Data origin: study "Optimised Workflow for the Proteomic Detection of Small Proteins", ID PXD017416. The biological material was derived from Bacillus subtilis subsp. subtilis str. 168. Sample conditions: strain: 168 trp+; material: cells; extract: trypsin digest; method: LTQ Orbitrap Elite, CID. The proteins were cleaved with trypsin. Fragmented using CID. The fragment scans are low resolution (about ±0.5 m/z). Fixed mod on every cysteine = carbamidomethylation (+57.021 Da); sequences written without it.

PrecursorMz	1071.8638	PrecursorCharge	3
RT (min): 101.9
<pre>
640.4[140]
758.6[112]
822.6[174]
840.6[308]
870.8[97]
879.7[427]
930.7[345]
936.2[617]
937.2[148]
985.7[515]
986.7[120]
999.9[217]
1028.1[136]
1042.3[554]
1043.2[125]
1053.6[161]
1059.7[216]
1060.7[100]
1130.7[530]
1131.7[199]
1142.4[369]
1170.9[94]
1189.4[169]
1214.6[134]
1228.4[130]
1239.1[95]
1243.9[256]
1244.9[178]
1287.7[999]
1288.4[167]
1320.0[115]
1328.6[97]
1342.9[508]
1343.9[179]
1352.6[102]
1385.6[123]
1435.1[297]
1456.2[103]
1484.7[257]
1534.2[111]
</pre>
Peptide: not identified
Neutral mass: 3212.570 Da